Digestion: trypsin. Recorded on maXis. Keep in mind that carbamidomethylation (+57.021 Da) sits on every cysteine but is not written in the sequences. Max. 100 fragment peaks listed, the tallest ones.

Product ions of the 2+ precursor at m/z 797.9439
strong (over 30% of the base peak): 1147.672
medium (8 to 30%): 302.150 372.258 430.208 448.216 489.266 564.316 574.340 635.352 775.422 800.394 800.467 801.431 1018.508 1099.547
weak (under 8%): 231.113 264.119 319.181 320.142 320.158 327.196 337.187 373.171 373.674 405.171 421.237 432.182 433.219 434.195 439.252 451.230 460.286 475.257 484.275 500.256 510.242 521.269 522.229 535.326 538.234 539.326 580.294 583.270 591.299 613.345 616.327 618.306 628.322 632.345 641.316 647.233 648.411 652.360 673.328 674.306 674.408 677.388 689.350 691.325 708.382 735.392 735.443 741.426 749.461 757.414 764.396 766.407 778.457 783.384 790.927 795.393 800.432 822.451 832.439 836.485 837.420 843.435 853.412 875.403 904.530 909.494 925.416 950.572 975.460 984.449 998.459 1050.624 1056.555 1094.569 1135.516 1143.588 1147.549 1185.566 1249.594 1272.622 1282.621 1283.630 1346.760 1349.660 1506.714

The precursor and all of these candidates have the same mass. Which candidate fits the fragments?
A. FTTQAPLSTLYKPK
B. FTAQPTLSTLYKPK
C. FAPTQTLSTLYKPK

Option B. Matched ions (b and y): 6 for A, 11 for B and 6 for C.

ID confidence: near certain
Peak assignments:
| m/z | ion |
|---|---|
| 231.113 | b2-H2O |
| 302.150 | b3-H2O |
| 320.158 | b3 |
| 372.258 | y3 |
| 430.208 | b4-H2O |
| 448.216 | b4 |
| 535.326 | y4 |
| 574.340 | y10^2 |
| 648.411 | y5 |
| 749.461 | y6 |
| 836.485 | y7 |
| 1050.624 | y9 |
| 1147.672 | y10 |
| 1346.760 | y12 |